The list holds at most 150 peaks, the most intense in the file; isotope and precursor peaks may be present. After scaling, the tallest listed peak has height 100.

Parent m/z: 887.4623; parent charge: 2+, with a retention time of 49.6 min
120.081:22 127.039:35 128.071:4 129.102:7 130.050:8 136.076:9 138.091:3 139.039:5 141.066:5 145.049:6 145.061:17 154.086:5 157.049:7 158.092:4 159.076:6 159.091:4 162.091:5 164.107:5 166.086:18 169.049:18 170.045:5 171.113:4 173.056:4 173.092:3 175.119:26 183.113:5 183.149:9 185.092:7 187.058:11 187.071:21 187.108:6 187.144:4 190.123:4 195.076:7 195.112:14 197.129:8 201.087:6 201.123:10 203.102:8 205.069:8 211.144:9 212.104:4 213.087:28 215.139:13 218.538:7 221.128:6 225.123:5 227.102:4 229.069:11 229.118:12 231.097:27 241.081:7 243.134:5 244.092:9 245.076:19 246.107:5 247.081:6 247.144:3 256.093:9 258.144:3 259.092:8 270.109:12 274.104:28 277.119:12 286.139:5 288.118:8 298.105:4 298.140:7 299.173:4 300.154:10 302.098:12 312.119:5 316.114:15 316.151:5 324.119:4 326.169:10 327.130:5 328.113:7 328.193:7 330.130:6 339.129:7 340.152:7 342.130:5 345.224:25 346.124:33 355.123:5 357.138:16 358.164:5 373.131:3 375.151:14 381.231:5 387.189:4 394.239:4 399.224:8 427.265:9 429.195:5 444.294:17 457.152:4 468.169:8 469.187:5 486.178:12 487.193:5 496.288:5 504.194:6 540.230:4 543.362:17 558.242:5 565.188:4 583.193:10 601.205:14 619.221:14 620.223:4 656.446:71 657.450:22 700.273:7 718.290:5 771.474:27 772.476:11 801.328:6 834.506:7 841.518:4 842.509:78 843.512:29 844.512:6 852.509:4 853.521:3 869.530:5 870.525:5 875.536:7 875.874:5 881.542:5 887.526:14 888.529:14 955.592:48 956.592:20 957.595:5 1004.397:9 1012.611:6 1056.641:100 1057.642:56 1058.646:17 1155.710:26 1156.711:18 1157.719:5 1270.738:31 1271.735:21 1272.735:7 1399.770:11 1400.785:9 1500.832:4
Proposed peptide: SGETEDVTIADIVVGLR (0.99)
Theoretical neutral mass: 1772.9156 Da | Explained intensity: 65% | Cleavages seen: 14 of 16 | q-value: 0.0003 | Measured neutral mass: 1772.910 Da | Residues whose order the peaks leave open: S1-G2, G15-L16
Ion assignments:
145.061,b2
158.092,y1-NH3
159.076,internal-GE-CO
171.113,internal-GL
175.119,y1
183.113,internal-VT-H2O
187.071,internal-GE
187.144,internal-TI-CO
197.129,internal-TI-H2O
201.123,internal-VT
203.102,internal-ET-CO
213.087,internal-ET-H2O
215.139,internal-TI
229.118,internal-DI
231.097,internal-ET
245.076,internal-ED
246.107,a3
256.093,b3-H2O
270.109,internal-GET-H2O
274.104,b3
288.118,internal-GET
298.140,internal-DVT-H2O
300.154,internal-IAD
316.151,internal-DVT
328.113,internal-TED-H2O
345.224,y3
346.124,internal-TED
357.138,b4-H2O
375.151,b4
399.224,internal-ADIV
427.265,y4-NH3
444.294,y4
486.178,b5-H2O
504.194,b5
543.362,y5
601.205,b6-H2O
619.221,b6
620.223,b6 isotope
656.446,y6
657.450,y6 isotope
700.273,b7-H2O
718.290,b7
771.474,y7
772.476,y7 isotope
801.328,b8-H2O
842.509,y8
843.512,y8 isotope
844.512,y8 2nd isotope
955.592,y9
956.592,y9 isotope
957.595,y9 2nd isotope
1056.641,y10
1057.642,y10 isotope
1058.646,y10 2nd isotope
1155.710,y11
1156.711,y11 isotope
1157.719,y11 2nd isotope
1270.738,y12
1271.735,y12 isotope
1272.735,y12 2nd isotope
1399.770,y13
1400.785,y13 isotope
1500.832,y14

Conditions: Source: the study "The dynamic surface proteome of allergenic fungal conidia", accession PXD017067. Sample conditions: organism: Alternaria alternata; material: resting conidia. The enzyme used for digestion was trypsin. Mass spectrometer used: Q Exactive.